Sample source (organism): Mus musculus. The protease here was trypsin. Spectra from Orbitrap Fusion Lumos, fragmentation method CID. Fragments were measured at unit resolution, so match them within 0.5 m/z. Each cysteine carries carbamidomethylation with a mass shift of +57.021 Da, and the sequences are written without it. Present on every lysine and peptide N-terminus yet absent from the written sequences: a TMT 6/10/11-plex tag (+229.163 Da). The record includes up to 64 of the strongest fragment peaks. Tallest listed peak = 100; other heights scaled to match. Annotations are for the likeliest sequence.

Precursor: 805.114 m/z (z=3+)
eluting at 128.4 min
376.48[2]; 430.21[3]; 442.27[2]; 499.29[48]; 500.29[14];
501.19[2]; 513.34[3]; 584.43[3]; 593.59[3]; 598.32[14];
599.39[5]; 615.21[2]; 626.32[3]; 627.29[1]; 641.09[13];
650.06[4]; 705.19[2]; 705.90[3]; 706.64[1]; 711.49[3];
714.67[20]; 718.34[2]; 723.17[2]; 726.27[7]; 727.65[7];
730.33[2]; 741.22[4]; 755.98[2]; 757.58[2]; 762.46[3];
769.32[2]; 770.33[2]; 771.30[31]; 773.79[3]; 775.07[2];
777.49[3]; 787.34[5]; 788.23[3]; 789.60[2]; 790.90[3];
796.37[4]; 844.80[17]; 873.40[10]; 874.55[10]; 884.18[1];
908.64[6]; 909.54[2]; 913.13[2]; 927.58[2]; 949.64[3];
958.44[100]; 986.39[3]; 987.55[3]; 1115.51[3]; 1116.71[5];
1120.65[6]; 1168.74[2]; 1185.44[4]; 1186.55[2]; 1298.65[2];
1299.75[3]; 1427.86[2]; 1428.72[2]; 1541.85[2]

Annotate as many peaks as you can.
{"b16++": 958.44, "y4": 499.29, "b13++": 771.30, "b12++": 714.67, "b14++": 844.80, "y4 isotope": 500.29, "y5": 598.32, "b11-H2O++": 641.09, "y7": 873.40, "y6": 726.27, "y5 isotope": 599.39, "b10": 1185.44, "b4": 626.32, "b3": 513.34, "y9": 1115.51, "b10-H2O++": 584.43, "b11": 1298.65, "b10 isotope": 1186.55, "b4 isotope": 627.29}

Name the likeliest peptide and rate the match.
#1 VLALGNEDGSIEIFQVPNLR (0.99)

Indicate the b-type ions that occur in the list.
b3, b4, b10, b11, b12, b13, b14 and b16.

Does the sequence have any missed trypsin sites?
Missed sites: 0.

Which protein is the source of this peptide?
Gem-associated protein 5 (Gemin5, Q8BX17), residues 550 to 569.